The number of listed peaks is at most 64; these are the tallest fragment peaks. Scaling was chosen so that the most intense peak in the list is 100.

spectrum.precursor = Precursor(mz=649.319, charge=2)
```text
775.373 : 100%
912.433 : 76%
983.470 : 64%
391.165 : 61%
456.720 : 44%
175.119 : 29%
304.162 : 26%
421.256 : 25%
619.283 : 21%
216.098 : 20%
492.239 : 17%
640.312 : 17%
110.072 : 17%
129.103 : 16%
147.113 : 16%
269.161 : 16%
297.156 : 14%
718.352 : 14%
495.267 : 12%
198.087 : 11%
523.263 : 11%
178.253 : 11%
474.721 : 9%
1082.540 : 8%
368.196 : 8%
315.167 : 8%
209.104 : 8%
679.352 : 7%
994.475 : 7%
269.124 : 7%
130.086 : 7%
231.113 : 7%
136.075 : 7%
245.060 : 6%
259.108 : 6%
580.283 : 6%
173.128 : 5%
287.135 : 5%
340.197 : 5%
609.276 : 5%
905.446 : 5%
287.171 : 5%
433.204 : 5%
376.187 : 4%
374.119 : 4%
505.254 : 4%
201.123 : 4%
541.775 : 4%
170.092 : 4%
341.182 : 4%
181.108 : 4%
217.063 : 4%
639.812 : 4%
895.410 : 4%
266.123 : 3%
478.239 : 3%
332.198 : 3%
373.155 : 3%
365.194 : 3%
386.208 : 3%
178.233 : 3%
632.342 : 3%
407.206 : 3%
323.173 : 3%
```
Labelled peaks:
| m/z | ion |
|---|---|
| 110.072 | immonium H |
| 173.128 | internal-TV-28 |
| 175.119 | y(1) |
| 181.108 | internal-AH-28 |
| 198.087 | b(3)-18 |
| 201.123 | internal-TV |
| 209.104 | internal-AH |
| 216.098 | b(3) |
| 266.123 | internal-AHG |
| 287.135 | y(2)-17 |
| 287.171 | a(4) |
| 297.156 | b(4)-18 |
| 304.162 | y(2) |
| 315.167 | b(4) |
| 365.194 | internal-VAHG |
| 368.196 | b(5)-18 |
| 386.208 | b(5) |
| 433.204 | y(3) |
| 456.720 | y(7)^2+ |
| 492.239 | y(8)^2+ |
| 495.267 | a(6) |
| 505.254 | b(6)-18 |
| 523.263 | b(6) |
| 541.775 | y(9)^2+ |
| 580.283 | b(7) |
| 619.283 | y(4) |
| 640.312 | p-18^2+ |
| 679.352 | b(8) |
| 718.352 | y(5) |
| 775.373 | y(6) |
| 895.410 | y(7)-17 |
| 912.433 | y(7) |
| 983.470 | y(8) |
| 994.475 | b(10) |
| 1082.540 | y(9) |
First choice: GGTVAHGVWEER
Match confidence: firm, 99%
Elemental formula: C56H84N18O18
Share of listed intensity explained: 70%
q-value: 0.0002

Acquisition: Sampled organism(s): Moorella thermoacetica ATCC 39073. Sample details: strain: ATCC 39073. Enzyme: trypsin. The fragmentation method was HCD, and the measurements were made on Orbitrap Fusion Lumos.